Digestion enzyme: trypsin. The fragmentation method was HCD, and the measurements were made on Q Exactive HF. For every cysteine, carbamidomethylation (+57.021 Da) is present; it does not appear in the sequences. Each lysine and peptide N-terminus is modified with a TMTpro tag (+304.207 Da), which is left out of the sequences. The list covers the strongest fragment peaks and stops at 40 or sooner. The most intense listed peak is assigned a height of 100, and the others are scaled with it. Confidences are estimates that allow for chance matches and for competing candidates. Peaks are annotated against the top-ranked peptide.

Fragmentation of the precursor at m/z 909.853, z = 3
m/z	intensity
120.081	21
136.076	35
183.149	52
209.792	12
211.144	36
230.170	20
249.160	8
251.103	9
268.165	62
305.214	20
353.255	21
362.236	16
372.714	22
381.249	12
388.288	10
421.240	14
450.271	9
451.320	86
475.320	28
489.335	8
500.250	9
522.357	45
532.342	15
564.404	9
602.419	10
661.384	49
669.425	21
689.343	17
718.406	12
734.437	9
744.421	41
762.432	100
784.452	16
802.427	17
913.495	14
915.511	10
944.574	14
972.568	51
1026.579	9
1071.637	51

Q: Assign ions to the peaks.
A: 120.081 is Imm-F, 136.076 is Imm-Y, 183.149 is int PI-CO, 211.144 is int PI, 251.103 is int SY, 268.165 is int PLG, 305.214 is intact tag, 362.236 is b1, 381.249 is int PLGI, 451.320 is y1, 475.320 is b2, 522.357 is y2, 532.342 is b3, 661.384 is b4, 669.425 is y3, 734.437 is a5, 744.421 is b5-H2O, 762.432 is b5, 784.452 is y4, 913.495 is y5, 944.574 is a7, 972.568 is b7, 1026.579 is y6, 1071.637 is b8

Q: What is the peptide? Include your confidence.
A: GIGETPIVPLGISYIEDFAK [0.99]

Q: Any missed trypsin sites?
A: No missed cleavages.